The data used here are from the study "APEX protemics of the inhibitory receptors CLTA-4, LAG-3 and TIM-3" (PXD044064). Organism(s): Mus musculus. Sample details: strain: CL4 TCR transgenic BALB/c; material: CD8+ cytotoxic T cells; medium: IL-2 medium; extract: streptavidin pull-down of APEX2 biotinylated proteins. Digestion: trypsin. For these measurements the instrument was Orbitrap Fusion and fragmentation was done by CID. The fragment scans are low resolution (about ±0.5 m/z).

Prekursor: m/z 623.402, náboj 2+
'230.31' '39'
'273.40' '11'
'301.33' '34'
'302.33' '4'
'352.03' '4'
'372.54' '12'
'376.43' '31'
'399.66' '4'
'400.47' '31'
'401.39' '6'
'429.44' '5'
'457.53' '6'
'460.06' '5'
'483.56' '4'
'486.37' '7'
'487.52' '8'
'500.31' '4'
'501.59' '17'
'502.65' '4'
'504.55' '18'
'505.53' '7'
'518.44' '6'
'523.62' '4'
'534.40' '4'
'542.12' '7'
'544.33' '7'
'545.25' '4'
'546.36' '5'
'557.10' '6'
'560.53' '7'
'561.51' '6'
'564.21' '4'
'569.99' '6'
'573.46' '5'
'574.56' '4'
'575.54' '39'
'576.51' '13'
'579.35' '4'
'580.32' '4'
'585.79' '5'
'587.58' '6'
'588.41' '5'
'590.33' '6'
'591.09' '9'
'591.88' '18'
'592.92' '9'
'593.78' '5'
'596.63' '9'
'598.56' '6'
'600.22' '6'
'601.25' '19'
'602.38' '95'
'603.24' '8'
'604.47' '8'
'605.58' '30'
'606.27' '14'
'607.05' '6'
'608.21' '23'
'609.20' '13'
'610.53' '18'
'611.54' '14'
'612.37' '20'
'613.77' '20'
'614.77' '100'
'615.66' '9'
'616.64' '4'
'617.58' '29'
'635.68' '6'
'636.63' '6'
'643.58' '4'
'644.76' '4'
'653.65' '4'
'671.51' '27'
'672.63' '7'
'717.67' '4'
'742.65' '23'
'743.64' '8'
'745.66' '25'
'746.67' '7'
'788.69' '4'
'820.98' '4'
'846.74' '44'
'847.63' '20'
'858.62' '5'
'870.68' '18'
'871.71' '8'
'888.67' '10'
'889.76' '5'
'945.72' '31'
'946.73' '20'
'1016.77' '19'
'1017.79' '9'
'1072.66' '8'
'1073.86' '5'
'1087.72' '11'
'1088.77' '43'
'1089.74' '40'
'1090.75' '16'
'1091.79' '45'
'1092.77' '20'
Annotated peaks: 614.77 (precursor-18^2+); 846.74 (y5); 301.33 (b1); 376.43 (y1); 400.47 (b2); 945.72 (y6); 617.58 (y3); 745.66 (y4); 847.63 (y5 iso1); 946.73 (y6 iso1); 870.68 (b6); 501.59 (b3); 372.54 (a2); 273.40 (a1); 871.71 (b6 iso1); 746.67 (y4 iso1); 401.39 (b2 iso1); 502.65 (b3 iso1)
Proposed peptides:
1) [TMT6plex]-AVTQQIK[TMT6plex] | 50%
2) [TMT6plex]-AVTQIQK[TMT6plex] | 35%
The peaks leave doubt about the order of one residue pair.
Precursor neutral mass: 1244.789 Da